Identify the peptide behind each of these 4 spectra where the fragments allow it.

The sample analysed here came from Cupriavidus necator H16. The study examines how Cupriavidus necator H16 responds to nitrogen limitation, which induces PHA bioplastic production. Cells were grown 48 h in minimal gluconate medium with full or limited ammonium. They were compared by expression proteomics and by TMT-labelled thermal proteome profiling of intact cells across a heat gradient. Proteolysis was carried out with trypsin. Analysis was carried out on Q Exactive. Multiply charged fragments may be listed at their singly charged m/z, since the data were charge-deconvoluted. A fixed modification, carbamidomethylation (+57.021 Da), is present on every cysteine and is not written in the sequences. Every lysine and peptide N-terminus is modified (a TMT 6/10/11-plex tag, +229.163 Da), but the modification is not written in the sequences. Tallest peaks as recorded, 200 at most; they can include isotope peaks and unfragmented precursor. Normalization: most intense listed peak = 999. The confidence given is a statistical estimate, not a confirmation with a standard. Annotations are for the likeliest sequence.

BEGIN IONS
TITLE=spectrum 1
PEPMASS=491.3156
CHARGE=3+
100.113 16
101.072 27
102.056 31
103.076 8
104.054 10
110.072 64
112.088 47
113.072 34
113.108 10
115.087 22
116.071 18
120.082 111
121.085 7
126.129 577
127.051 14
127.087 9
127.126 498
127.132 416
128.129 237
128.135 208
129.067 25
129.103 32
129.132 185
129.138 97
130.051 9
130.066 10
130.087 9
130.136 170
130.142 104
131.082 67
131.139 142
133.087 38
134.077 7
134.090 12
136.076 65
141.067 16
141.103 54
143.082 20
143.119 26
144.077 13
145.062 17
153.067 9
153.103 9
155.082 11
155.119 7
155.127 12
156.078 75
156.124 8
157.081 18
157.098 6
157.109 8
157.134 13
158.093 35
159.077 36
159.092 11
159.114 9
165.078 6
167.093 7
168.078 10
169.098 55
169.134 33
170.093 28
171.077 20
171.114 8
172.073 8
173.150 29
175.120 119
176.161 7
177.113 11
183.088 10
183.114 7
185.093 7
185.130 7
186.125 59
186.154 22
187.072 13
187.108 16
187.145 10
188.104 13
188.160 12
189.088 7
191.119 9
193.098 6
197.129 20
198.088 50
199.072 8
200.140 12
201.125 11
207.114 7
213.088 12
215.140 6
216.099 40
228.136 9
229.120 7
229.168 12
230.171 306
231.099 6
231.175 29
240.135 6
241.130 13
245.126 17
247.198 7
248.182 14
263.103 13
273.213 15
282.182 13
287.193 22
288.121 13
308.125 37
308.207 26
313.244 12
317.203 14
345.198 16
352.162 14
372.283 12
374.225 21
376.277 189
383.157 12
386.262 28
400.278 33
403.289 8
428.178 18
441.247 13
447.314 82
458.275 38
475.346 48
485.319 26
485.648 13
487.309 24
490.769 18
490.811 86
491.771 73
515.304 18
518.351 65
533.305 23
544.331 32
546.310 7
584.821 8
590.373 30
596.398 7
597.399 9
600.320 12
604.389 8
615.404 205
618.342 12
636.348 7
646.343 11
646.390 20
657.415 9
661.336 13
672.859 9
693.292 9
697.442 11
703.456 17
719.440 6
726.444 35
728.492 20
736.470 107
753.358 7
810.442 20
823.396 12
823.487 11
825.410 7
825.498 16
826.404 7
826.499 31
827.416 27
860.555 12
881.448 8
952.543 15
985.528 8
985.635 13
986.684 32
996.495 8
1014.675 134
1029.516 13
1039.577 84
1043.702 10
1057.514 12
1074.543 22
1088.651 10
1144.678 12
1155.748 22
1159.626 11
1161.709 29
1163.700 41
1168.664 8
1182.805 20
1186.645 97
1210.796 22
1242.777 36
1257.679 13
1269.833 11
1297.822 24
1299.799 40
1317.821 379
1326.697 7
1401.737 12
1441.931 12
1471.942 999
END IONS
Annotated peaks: 175.120 [y1 +R] | 458.275 [y4 +PVS] | 985.635 [y7 +GIK] | 1155.748 [y9 +GI] | 317.203 [b1 +S] | 374.225 [b2 +G] | 487.309 [b3 +I] | 544.331 [b4 +G] | 657.415 [b5 +I] | 1014.675 [b6 +K] | 1210.796 [b8 +PV] | 1297.822 [b9 +S] | 157.109 [y1-H2O] | 158.093 [y1-NH3] | 245.126 [y2-NH3] | 441.247 [y4-NH3] | 986.684 [a6] | 1182.805 [a8] | 1269.833 [a9] | 485.319 [precursor-H2O+++] | 485.648 [precursor-NH3+++] | 736.470 [precursor++] | 1471.942 [precursor] | 112.088 [imm. R-NH3] | 230.171 [tag ion] | 126.129 [tag reporter] | 127.126 [tag reporter] | 127.132 [tag reporter] | 128.129 [tag reporter] | 128.135 [tag reporter] | 129.132 [tag reporter] | 129.138 [tag reporter] | 130.136 [tag reporter] | 130.142 [tag reporter] | 131.139 [tag reporter] | 231.175 [tag ion iso1]
Best hit: SGIGIKPVSR (0.75)

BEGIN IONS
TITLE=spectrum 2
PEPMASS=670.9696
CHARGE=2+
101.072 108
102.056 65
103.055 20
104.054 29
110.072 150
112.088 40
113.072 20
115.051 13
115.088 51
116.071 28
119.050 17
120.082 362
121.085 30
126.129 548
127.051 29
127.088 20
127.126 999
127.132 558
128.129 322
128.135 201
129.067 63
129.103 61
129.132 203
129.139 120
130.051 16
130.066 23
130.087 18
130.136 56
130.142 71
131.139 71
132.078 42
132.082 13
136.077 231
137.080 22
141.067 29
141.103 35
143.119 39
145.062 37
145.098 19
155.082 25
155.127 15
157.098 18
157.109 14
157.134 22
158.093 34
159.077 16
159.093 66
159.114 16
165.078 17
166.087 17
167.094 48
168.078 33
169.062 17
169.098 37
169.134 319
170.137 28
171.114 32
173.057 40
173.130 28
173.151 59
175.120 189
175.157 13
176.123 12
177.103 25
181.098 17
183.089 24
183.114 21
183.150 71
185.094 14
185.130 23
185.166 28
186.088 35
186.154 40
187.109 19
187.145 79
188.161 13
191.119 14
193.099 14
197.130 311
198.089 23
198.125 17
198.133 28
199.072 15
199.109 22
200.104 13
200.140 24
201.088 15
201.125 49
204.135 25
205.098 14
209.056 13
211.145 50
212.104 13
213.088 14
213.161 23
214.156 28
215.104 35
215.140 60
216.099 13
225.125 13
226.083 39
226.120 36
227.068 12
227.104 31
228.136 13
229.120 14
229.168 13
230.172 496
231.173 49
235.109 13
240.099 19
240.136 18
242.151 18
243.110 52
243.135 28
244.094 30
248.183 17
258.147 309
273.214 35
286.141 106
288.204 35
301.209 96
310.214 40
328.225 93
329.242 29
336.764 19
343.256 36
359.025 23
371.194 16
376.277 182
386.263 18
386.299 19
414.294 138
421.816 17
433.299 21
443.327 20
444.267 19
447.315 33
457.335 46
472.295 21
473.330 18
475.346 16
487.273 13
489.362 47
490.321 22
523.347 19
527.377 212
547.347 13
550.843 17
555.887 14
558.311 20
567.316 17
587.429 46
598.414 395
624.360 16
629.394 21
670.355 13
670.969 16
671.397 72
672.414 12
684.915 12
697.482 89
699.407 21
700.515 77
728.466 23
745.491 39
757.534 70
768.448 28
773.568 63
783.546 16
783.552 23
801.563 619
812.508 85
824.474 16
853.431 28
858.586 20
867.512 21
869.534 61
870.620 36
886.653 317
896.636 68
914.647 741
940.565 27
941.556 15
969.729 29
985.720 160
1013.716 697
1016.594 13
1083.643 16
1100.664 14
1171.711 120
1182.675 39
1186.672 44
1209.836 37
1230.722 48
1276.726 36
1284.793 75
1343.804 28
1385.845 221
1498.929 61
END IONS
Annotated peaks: 328.225 [y3 +PVL] | 587.429 [b1 +K] | 700.515 [b2 +L] | 801.563 [b3 +T] | 914.647 [b4 +I] | 1013.716 [b5 +V] | 555.887 [b6++ +P] | 1209.836 [b7 +V] | 213.161 [y2-H2O] | 310.214 [y3-H2O] | 783.552 [b3-H2O] | 896.636 [b4-H2O] | 773.568 [a3] | 886.653 [a4] | 985.720 [a5] | 670.969 [precursor++] | 230.172 [tag ion] | 126.129 [tag reporter] | 127.126 [tag reporter] | 127.132 [tag reporter] | 128.129 [tag reporter] | 128.135 [tag reporter] | 129.132 [tag reporter] | 129.139 [tag reporter] | 130.136 [tag reporter] | 130.142 [tag reporter] | 131.139 [tag reporter] | 231.173 [tag ion iso1]
Best hit: KLTIVPVL (0.98)
Precursor error: +2.8 ppm

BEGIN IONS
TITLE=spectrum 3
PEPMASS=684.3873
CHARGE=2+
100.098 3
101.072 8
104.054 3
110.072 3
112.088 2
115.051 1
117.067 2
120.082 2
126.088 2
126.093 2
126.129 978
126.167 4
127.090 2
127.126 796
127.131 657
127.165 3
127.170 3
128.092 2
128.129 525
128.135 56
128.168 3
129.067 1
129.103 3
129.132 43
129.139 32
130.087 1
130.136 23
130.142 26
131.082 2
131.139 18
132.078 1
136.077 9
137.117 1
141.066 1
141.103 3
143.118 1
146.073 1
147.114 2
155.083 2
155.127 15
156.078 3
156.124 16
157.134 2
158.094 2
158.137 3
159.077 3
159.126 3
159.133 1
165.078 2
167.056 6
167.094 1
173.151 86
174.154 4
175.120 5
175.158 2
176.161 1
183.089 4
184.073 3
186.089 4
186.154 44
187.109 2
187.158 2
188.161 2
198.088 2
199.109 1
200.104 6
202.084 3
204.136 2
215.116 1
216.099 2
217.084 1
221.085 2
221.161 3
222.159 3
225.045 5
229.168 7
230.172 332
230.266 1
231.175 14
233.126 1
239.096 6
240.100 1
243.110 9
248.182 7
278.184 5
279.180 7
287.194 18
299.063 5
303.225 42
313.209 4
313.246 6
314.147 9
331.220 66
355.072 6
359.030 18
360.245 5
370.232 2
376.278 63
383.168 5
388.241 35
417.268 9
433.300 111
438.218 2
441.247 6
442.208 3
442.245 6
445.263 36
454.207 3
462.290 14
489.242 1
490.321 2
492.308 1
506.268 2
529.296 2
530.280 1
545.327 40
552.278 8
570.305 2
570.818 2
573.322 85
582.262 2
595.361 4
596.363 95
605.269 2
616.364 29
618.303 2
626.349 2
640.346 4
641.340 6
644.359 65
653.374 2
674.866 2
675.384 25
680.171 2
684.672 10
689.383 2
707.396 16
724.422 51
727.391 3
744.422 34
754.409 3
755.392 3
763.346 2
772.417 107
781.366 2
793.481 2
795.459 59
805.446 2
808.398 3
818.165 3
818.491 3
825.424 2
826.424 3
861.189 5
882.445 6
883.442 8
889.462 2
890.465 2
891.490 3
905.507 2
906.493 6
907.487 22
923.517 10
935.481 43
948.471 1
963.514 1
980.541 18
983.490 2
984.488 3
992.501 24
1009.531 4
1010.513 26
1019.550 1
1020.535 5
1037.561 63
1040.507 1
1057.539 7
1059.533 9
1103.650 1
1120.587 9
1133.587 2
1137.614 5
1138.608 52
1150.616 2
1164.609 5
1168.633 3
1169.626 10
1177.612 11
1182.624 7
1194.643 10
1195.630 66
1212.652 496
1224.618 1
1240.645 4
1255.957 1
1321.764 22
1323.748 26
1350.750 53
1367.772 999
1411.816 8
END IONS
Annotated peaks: 376.278 [y1 +K] | 433.300 [y2 +G] | 596.363 [y3 +Y] | 724.422 [y4 +Q] | 795.459 [y5 +A] | 923.517 [y6 +Q] | 980.541 [y7 +G] | 1037.561 [y8 +G] | 331.220 [b1 +T] | 388.241 [b2 +G] | 445.263 [b3 +G] | 573.322 [b4 +Q] | 644.359 [b5 +A] | 772.417 [b6 +Q] | 935.481 [b7 +Y] | 992.501 [b8 +G] | 707.396 [y4-NH3] | 906.493 [y6-NH3] | 963.514 [y7-NH3] | 1020.535 [y8-NH3] | 370.232 [b2-H2O] | 626.349 [b5-H2O] | 754.409 [b6-H2O] | 755.392 [b6-NH3] | 303.225 [a1] | 360.245 [a2] | 417.268 [a3] | 545.327 [a4] | 616.364 [a5] | 744.422 [a6] | 907.487 [a7] | 675.384 [precursor-H2O++] | 1367.772 [precursor] | 243.110 [GGQ internal] | 314.147 [GGQA internal] | 101.072 [imm. Q] | 136.077 [imm. Y] | 230.172 [tag ion] | 126.129 [tag reporter] | 127.126 [tag reporter] | 127.131 [tag reporter] | 128.129 [tag reporter] | 128.135 [tag reporter] | 129.132 [tag reporter] | 129.139 [tag reporter] | 130.136 [tag reporter] | 130.142 [tag reporter] | 131.139 [tag reporter] | 231.175 [tag ion iso1]
Best hit: TGGQAQYGK (0.99)
Precursor error: -0.7 ppm

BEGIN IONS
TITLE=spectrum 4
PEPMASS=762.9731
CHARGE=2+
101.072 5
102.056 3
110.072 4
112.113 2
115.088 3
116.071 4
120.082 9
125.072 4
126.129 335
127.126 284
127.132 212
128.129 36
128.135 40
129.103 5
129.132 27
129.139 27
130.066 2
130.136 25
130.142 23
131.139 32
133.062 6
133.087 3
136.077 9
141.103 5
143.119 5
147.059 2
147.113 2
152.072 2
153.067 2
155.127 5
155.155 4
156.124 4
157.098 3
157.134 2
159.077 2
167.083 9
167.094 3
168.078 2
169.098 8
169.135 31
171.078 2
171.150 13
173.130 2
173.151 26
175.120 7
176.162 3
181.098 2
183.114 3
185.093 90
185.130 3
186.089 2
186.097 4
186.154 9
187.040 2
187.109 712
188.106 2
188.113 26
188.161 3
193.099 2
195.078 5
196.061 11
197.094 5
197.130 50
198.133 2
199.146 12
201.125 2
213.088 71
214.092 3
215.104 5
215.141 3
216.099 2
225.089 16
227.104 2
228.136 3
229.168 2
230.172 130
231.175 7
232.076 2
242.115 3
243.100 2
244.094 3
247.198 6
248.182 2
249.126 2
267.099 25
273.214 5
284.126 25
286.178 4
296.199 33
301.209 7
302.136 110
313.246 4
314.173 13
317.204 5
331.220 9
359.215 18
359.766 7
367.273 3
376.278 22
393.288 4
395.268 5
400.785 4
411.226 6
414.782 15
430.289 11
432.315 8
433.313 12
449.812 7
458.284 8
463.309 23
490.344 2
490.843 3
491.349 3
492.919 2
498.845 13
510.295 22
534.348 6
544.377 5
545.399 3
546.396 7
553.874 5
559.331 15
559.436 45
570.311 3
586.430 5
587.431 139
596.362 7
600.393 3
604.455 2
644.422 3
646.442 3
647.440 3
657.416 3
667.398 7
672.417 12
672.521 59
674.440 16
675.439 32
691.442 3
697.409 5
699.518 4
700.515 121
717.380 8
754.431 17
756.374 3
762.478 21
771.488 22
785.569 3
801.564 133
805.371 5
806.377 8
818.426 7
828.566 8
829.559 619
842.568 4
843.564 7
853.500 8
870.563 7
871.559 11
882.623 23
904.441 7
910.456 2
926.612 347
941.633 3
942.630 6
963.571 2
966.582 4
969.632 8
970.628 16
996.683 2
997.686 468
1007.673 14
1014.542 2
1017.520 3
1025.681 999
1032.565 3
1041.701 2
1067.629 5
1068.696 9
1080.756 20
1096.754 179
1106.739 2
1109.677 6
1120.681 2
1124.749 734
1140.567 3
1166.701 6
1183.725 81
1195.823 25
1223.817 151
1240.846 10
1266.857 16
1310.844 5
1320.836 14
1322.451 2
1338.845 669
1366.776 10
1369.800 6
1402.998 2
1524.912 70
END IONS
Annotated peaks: 187.109 [y2 +PA] | 302.136 [y3 +D] | 587.431 [b1 +K] | 700.515 [b2 +L] | 829.559 [b3 +E] | 926.612 [b4 +P] | 1025.681 [b5 +V] | 1124.749 [b6 +V] | 1223.817 [b7 +V] | 1338.845 [b8 +D] | 169.098 [y2-H2O] | 284.126 [y3-H2O] | 1007.673 [b5-H2O] | 1106.739 [b6-H2O] | 553.874 [b6-H2O++] | 1320.836 [b8-H2O] | 559.436 [a1] | 672.521 [a2] | 801.564 [a3] | 997.686 [a5] | 1096.754 [a6] | 1195.823 [a7] | 1310.844 [a8] | 169.135 [PV-CO internal] | 171.150 [VV-CO internal] | 185.093 [DP-CO internal] | 197.130 [PV internal] | 199.146 [VV internal] | 213.088 [DP internal] | 215.104 [VD internal] | 227.104 [EP internal] | 296.199 [PVV internal] | 314.173 [VVD internal] | 395.268 [PVVV internal] | 411.226 [VVDP internal] | 510.295 [PVVVD internal] | 102.056 [imm. E] | 230.172 [tag ion] | 126.129 [tag reporter] | 127.126 [tag reporter] | 127.132 [tag reporter] | 128.129 [tag reporter] | 128.135 [tag reporter] | 129.132 [tag reporter] | 129.139 [tag reporter] | 130.136 [tag reporter] | 130.142 [tag reporter] | 131.139 [tag reporter] | 186.097 [DP-CO internal iso1] | 188.113 [y2 iso1] | 198.133 [PV internal iso1] | 214.092 [DP internal iso1] | 231.175 [tag ion iso1]
Best hit: KLEPVVVDPA (0.99)
Precursor error: -0.8 ppm